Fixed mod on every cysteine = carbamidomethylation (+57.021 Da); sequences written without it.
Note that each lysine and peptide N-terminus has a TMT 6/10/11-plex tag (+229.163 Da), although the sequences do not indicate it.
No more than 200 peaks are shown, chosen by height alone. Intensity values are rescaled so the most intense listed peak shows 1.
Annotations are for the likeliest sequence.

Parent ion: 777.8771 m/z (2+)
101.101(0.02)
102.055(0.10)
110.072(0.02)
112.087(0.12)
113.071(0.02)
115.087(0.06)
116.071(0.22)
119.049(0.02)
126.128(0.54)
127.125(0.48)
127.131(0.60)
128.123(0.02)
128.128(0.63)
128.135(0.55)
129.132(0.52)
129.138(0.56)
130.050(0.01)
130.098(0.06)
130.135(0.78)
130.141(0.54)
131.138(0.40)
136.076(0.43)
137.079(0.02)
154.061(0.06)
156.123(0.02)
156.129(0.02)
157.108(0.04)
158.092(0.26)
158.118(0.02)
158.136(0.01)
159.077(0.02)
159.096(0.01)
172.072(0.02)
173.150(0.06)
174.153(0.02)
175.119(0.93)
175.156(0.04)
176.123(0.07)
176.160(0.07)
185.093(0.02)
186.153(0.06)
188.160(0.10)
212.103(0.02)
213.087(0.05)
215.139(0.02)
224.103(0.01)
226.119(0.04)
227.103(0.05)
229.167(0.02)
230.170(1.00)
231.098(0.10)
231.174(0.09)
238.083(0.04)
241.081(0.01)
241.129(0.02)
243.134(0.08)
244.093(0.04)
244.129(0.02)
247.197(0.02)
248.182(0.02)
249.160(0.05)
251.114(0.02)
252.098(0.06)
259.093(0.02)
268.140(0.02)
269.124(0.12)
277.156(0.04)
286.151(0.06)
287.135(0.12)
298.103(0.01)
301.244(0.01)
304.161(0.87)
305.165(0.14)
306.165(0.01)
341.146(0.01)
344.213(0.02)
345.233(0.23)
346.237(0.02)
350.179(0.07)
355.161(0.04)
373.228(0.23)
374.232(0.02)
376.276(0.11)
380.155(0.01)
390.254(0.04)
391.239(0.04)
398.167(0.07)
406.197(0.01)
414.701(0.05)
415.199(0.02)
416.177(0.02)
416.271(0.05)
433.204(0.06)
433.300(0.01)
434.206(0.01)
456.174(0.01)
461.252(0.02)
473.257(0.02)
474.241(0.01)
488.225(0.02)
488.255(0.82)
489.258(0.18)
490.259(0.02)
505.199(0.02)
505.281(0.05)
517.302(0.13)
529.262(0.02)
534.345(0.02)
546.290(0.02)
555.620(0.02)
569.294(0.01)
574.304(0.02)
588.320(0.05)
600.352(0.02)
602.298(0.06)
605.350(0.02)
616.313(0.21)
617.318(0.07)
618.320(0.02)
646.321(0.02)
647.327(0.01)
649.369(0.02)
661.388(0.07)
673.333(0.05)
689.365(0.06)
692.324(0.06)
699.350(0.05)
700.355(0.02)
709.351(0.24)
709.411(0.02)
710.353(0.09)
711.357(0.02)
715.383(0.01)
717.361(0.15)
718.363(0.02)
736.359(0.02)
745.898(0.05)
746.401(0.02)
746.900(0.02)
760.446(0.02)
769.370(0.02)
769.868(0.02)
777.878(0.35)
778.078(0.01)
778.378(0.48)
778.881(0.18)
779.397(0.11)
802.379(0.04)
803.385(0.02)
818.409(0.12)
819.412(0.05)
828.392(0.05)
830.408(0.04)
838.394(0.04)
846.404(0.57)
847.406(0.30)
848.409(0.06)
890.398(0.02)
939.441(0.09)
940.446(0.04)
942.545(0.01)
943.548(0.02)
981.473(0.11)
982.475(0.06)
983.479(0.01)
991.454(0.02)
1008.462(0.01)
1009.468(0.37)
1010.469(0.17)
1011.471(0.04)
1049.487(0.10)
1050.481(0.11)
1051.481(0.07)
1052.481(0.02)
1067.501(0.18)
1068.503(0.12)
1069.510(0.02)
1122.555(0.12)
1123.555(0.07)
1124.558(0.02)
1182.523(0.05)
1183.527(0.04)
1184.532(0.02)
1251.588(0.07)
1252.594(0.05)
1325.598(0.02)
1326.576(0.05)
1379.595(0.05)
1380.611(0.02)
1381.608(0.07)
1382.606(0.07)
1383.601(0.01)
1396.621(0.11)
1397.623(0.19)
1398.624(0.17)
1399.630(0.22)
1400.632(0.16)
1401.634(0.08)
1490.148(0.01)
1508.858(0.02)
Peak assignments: 230.170 is tag ion, 175.119 is y1, 304.161 is y2, 488.255 is b2, 130.135 is tag reporter, 128.128 is tag reporter, 127.131 is tag reporter, 846.404 is b5, 129.138 is tag reporter, 128.135 is tag reporter, 130.141 is tag reporter, 126.128 is tag reporter, 129.132 is tag reporter, 127.125 is tag reporter, 778.378 is precursor++ iso1, 136.076 is Y immonium, 131.138 is tag reporter, 1009.468 is b6, 777.878 is precursor++, 847.406 is b5 iso1, 158.092 is y1-NH3, 709.351 is y5, 345.233 is a1, 373.228 is b1, 616.313 is b3, 1067.501 is y8, 778.881 is precursor++ iso2, 489.258 is b2 iso1, 1010.469 is b6 iso1, 717.361 is b4, 305.165 is y2 iso1, 287.135 is y2-NH3, 112.087 is R-NH3 immonium, 818.409 is a5, 1122.555 is b7, 1068.503 is y8 iso1, 1050.481 is y8-NH3, 981.473 is a6, 102.055 is E immonium, 1049.487 is y8-H2O, 231.098 is int TE, 710.353 is y5 iso1, 939.441 is y7, 231.174 is tag ion iso1, 243.134 is int LE, 1123.555 is b7 iso1, 617.318 is b3 iso1, 1051.481 is y8-NH3 iso1, 176.123 is y1 iso1, 1251.588 is b8, 286.151 is y2-H2O, 433.204 is y3, 692.324 is y5-NH3, 982.475 is a6 iso1, 689.365 is a4, 848.409 is b5 iso2, 828.392 is b5-H2O, 819.412 is a5 iso1, 1182.523 is y9, 213.087 is int TE-H2O, 249.160 is int YL-CO, 699.350 is b4-H2O, 588.320 is a3, 1252.594 is b8 iso1, 157.108 is y1-H2O, 838.394 is y6, 940.446 is y7 iso1, 1183.527 is y9 iso1, 244.093 is int DQ, 1011.471 is b6 iso2, 277.156 is int YL, 718.363 is b4 iso1, 1184.532 is y9 iso2, 991.454 is b6-H2O, 546.290 is y4, 128.123 is tag reporter, 374.232 is b1 iso1, 259.093 is int EE, 490.259 is b2 iso2, 700.355 is b4-H2O iso1, 769.868 is precursor-NH3++ iso1, 1124.558 is b7 iso2, 618.320 is b3 iso2, 416.177 is y3-NH3, 215.139 is int LE-CO, 529.262 is y4-NH3, 137.079 is Y immonium iso1, 346.237 is a1 iso1, 1069.510 is y8 iso2, 1052.481 is y8-NH3 iso2, 769.370 is precursor-NH3++, 711.357 is y5 iso2, 406.197 is int EYL, 306.165 is y2 iso2, 434.206 is y3 iso1, 983.479 is a6 iso2, 241.081 is int EE-H2O
Proposed peptides:
- E[+14.0157]DQTEYLEER 90%
Molecular formula: C63[13C]4H104N15[15N]O26 | Error: -1.0 ppm | Bonds covered: 9 of 9 | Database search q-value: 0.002 | Order not fixed by the main ion series: none

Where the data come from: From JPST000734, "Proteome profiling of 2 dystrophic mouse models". Species: Mus musculus. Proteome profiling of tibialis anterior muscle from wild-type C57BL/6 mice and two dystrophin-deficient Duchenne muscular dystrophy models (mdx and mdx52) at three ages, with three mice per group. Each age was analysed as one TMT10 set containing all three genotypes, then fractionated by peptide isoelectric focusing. Experimental condition: strain: C57BL/6 background; material: tibialis anterior muscle; health: mixed: healthy and Duchenne muscular dystrophy models; time: 80 weeks of age; multiplexed genotypes: wild type, mdx, mdx52 (3 mice each); fraction: IEF fraction 14. Digest: trypsin. Precursors were fragmented using HCD; instrument: Q Exactive.